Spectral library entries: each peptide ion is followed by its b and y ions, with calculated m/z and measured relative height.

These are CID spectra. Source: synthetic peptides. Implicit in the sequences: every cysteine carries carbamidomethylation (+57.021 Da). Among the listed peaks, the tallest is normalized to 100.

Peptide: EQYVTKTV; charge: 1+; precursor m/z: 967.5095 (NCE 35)
347.229	10	y3
421.172	17	b3
448.277	30	y4
520.240	24	b4
547.345	10	y5
621.288	33	b5
710.408	19	y6
749.383	23	b6
838.467	11	y7
850.430	100	b7

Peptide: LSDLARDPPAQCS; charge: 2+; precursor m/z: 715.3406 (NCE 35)
266.081	10	y2
316.150	4	b3
394.139	9	y3
483.256	2	b9++
500.271	4	b5
518.775	2	b10++
557.769	3	y10++
562.229	20	y5
582.804	17	b11++
615.283	8	y11++
656.373	35	b6
659.282	99	y6
662.819	61	b12++
771.400	100	b7
774.309	29	y7
868.452	18	b8
930.410	15	y8
965.505	1	b9
1001.447	12	y9
1036.542	20	b10
1114.531	1	y10
1164.601	37	b11

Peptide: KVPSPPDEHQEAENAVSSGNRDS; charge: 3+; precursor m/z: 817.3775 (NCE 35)
412.255	1	b4
494.248	2	b9++
548.242	4	y5
558.278	3	b10++
622.799	4	b11++
635.274	8	y6
658.318	3	b12++
668.292	1	y13++
721.388	12	b7
722.306	28	y7
732.321	3	y14++
779.860	5	b14++
800.851	5	y15++
821.375	2	y8
850.430	2	b8
864.913	25	b16++
892.412	3	y9
908.429	8	b17++
951.945	2	b18++
971.412	3	y18++
980.456	2	b19++
987.489	2	b9
1006.455	6	y10
1019.938	27	y19++
1063.454	5	y20++
1111.981	100	y21++
1115.548	1	b10
1135.497	2	y11
1161.515	12	y22++
1206.535	3	y12
1335.577	2	y13

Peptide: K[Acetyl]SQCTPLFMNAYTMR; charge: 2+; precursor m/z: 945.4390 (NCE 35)
306.159	1	y2
386.203	6	b3
407.207	11	y3
546.234	4	b4
570.270	14	y4
622.302	1	y10++
641.308	10	y5
647.282	10	b5
660.807	1	b11++
742.339	1	b12++
752.841	1	y12++
755.350	23	y6
816.870	10	y13++
857.419	6	b7
858.383	1	b14++
860.386	4	y14++
886.391	27	y7
1004.487	9	b8
1033.459	24	y8
1135.527	10	b9
1146.543	4	y9
1243.596	100	y10
1249.570	4	b10
1320.608	7	b11
1344.644	17	y11
1483.671	7	b12
1504.675	11	y12
1584.719	1	b13
1632.733	2	y13
1715.759	3	b14
1719.765	2	y14

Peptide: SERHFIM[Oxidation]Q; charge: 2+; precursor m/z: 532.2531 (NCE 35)
294.112	38	y2
329.159	2	b5++
373.183	8	b3
385.701	11	b6++
407.196	10	y3
424.216	22	y6++
459.219	100	b7++
488.737	3	y7++
510.242	26	b4
554.264	8	y4
657.310	21	b5
691.323	6	y5
770.394	64	b6
847.424	2	y6
917.430	21	b7

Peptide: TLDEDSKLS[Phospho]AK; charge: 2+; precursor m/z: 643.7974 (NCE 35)
215.139	20	b2
218.150	12	y2
330.166	23	b3
357.183	1	y6++
385.148	25	y3
395.185	1	b7++
414.697	5	y7++
451.727	3	b8++
459.209	10	b4
479.218	20	y8++
498.232	20	y4
535.226	7	b9++
536.732	100	y9++
570.745	10	b10++
574.235	38	b5
593.274	53	y10++
626.327	72	y5
661.268	22	b6
713.359	37	y6
789.362	21	b7
828.386	23	y7
902.447	38	b8
957.429	25	y8
1072.456	41	y9
1140.482	10	b10

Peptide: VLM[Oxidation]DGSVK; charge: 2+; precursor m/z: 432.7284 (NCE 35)
147.113	2	y1
213.160	25	b2
326.652	5	y6++
360.195	5	b3
383.194	18	y7++
390.235	5	y4
475.222	3	b4
505.262	18	y5
652.297	100	y6
718.344	2	b7
765.381	12	y7